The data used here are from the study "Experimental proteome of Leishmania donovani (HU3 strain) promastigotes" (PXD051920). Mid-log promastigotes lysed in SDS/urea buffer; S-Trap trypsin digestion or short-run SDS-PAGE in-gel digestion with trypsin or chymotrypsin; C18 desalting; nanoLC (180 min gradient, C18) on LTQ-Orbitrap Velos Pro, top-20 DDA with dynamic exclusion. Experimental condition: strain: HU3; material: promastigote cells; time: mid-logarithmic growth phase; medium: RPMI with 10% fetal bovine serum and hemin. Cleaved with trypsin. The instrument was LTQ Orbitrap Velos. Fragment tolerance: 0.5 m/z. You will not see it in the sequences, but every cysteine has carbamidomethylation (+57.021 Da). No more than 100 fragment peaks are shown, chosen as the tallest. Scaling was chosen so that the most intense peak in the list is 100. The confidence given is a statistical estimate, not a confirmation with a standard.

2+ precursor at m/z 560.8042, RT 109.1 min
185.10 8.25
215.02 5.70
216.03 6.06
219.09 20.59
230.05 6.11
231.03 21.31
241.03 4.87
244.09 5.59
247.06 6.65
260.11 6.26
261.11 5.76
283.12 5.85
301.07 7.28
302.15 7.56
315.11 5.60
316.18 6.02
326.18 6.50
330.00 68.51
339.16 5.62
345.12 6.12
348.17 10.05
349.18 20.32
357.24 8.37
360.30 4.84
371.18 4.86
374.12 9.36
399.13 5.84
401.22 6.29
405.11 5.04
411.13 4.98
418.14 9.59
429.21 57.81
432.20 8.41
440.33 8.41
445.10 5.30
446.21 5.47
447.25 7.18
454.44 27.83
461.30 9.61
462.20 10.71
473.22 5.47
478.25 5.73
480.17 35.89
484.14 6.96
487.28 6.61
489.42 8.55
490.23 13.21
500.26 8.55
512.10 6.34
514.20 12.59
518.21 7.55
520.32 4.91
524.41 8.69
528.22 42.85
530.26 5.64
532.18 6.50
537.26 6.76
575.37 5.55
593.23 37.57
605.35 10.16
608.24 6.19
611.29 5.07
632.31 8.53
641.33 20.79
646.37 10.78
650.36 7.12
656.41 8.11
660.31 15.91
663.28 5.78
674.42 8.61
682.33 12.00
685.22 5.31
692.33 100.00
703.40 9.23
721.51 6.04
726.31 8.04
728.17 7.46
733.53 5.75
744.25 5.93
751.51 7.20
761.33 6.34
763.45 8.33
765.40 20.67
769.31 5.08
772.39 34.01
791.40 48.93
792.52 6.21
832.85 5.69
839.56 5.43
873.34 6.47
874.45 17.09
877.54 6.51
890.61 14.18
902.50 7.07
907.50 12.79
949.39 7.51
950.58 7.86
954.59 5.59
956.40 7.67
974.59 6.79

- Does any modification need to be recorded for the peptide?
  No.

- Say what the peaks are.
  349.18 y3 +TTK; 480.17 y4 +M; 593.23 y5 +L; 692.33 y6 +V; 791.40 y7 +V; 890.61 y8 +V; 231.03 b2 +DD; 330.00 b3 +V; 429.21 b4 +V; 528.22 b5 +V; 641.33 b6 +L; 772.39 b7 +M; 873.34 b8 +T; 974.59 b9 +T; 462.20 y4-H2O; 575.37 y5-H2O; 411.13 b4-H2O; 956.40 b9-H2O; 302.15 a3; 401.22 a4; 500.26 a5; 792.52 y7 13C

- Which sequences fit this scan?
  DDVVVLMTTK
Conf.: 99%

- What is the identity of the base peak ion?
  The ion at m/z 692.33 is y6, corresponding to the last 6 residues (VLMTTK), charge 1+.